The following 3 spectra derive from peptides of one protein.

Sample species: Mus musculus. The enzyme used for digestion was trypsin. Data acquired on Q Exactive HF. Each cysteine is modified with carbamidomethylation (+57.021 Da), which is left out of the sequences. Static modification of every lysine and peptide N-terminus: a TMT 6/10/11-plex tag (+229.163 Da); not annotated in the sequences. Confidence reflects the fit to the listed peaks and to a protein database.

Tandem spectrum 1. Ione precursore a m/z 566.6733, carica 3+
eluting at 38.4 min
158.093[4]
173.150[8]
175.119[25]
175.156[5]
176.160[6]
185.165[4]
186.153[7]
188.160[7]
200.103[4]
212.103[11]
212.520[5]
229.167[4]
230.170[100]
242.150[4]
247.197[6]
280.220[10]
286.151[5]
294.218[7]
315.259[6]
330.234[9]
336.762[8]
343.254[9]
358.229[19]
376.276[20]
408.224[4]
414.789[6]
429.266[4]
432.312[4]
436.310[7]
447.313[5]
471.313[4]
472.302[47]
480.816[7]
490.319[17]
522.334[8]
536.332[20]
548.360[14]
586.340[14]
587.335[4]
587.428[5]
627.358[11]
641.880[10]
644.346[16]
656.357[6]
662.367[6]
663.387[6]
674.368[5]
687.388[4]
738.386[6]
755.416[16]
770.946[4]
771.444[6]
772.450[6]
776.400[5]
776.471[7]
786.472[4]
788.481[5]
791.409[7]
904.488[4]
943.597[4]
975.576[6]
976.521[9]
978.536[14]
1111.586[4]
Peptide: KLQDQPNIQR, probability 99%
Fragment annotation: y1-17 (158.093), y1 (175.119), intact tag (230.170), y2-17 (286.151), b1^2 (294.218), b3^2 (414.789), b4^2 (472.302), b5^2 (536.332), b1 (587.428), y5 (627.358), b7^2 (641.880), y6-17 (738.386), y6 (755.416), b4 (943.597), y9 (1111.586)

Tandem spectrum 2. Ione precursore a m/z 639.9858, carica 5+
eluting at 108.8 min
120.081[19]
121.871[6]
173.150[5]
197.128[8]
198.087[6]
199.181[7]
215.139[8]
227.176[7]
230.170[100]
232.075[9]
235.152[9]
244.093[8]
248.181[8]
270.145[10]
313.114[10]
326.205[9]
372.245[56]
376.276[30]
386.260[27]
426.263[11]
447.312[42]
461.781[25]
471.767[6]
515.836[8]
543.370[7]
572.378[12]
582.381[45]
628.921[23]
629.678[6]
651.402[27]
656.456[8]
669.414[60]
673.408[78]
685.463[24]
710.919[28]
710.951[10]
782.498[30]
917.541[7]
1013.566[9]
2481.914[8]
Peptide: AAPLSLCALTAVDQSVLLLKPEAK, probability 99%
Fragment annotation: internal LT-18 (197.128), internal LL-28 (199.181), internal LT (215.139), internal LL (227.176), intact tag (230.170), internal CA (232.075), internal DQ (244.093), b2 (372.245), y1 (376.276), y2 (447.312), y5^2 (515.836), y6^2 (572.378), b4 (582.381), y7^2 (628.921), b5-18 (651.402), b5 (669.414), y4 (673.408), y8^2 (685.463), b6 (782.498), b8 (1013.566)

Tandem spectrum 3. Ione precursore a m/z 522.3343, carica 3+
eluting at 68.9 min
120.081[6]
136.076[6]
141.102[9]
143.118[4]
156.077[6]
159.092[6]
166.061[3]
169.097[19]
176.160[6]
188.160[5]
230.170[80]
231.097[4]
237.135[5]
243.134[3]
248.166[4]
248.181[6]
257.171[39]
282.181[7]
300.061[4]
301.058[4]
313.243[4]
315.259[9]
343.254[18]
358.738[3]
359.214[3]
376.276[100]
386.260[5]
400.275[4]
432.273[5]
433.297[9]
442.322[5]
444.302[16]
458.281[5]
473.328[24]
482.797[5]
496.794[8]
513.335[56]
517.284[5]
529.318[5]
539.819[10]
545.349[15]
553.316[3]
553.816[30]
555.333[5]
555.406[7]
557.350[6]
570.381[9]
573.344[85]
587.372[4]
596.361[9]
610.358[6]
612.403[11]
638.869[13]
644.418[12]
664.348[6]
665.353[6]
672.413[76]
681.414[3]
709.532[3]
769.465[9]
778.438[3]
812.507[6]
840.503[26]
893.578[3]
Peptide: LTEVPALVHK, probability 99%
Fragment annotation: internal PA-28 (141.102), internal PA (169.097), intact tag (230.170), internal TE (231.097), internal VH (237.135), y2^2 (257.171), internal PAL (282.181), a1 (315.259), b1 (343.254), y1 (376.276), b2 (444.302), y2 (513.335), a3 (545.349), b3-18 (555.333), b3 (573.344), y3 (612.403), a4 (644.418), b4 (672.413), b5 (769.465), a6 (812.507), b6 (840.503), y6 (893.578)

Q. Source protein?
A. Pregnancy zone protein (Pzp, Q61838).

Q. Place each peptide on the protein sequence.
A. AAPLSLCALTAVDQSVLLLKPEAK (588-611), LTEVPALVHK (899-908), KLQDQPNIQR (1417-1426).

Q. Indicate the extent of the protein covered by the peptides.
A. 44 of 1495 residues, which is 3%.